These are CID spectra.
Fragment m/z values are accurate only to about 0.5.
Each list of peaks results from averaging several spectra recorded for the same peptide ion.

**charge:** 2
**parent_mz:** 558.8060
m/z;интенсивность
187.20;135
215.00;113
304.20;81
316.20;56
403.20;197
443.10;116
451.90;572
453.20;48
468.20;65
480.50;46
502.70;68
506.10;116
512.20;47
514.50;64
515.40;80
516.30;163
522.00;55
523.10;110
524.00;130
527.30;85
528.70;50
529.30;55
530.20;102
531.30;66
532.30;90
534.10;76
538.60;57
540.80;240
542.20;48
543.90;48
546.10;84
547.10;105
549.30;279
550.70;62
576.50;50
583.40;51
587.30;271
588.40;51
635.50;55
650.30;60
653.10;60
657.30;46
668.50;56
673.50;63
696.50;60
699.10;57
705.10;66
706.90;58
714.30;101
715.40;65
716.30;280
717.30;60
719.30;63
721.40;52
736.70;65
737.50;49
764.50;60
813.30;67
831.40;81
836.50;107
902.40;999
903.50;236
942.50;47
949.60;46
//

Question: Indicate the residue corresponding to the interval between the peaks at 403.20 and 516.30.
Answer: The gap equals 113.10 and corresponds to leucine or isoleucine (L/I), which has a residue mass of 113.08.

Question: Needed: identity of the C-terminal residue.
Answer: Arginine (R).

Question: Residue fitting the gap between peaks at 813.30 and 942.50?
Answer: The residue mass of glutamate (E) is 129.04, which matches the gap of 129.20.

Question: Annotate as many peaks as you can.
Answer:
mz,ion
304.20,y2 +ER
403.20,y3 +V
516.30,y4 +I
587.30,y5 +A
716.30,y6 +E
902.40,y7 +W
451.90,y7^2
215.00,b2 +TL
530.20,b4 +WE
714.30,b6 +AI
813.30,b7 +V
942.50,b8 +E
512.20,b4-18
187.20,a2
588.40,y5+i
717.30,y6+i
903.50,y7+i

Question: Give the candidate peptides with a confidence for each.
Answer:
1. TLWEAIVER (99%)